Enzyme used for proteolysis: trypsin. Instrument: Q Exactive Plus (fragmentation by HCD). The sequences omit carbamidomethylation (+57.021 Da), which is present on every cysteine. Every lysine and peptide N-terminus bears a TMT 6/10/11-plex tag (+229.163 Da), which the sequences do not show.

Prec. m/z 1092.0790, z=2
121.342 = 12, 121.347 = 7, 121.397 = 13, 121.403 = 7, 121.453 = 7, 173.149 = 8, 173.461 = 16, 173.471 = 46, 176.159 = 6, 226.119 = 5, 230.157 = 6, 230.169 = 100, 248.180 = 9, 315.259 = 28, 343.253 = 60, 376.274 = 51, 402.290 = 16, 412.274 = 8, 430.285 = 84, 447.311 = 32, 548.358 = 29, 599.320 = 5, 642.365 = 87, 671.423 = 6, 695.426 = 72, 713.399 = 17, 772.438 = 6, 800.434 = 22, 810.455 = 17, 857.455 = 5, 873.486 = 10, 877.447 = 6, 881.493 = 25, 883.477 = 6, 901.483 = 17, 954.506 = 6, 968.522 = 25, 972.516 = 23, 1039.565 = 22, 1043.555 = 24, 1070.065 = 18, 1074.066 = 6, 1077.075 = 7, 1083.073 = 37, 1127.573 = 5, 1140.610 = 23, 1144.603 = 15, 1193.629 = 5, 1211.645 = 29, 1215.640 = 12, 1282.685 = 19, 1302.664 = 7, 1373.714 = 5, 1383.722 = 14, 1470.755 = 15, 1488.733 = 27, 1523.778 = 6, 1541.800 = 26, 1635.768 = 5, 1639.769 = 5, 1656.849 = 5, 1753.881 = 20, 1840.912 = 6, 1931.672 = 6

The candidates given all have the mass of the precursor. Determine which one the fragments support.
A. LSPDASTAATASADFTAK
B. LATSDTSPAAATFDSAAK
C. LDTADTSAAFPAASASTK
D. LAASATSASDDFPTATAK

(A)

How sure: near certain, 99%
Ion assignments: {"376.274": "y1+", "447.311": "y2+", "548.358": "y3+", "695.426": "y4+", "810.455": "y5+", "881.493": "y6+", "968.522": "y7+", "1039.565": "y8+", "1140.610": "y9+", "1211.645": "y10+", "1282.685": "y11+", "1383.722": "y12+", "1470.755": "y13+", "1541.800": "y14+", "1753.881": "y16+", "877.447": "y16++", "1840.912": "y17+", "343.253": "b1+", "430.285": "b2+", "642.365": "b4+", "713.399": "b5+", "800.434": "b6+", "901.483": "b7+", "972.516": "b8+", "1043.555": "b9+", "1144.603": "b10+", "1215.640": "b11+", "1302.664": "b12+", "1373.714": "b13+", "1488.733": "b14+", "1193.629": "y10-H2O+", "1523.778": "y14-H2O+", "412.274": "b2-H2O+", "883.477": "b7-H2O+", "954.506": "b8-H2O+", "315.259": "a1+", "402.290": "a2+", "772.438": "a6+", "873.486": "a7+", "1083.073": "precursor-H2O++", "230.169": "tag ion"}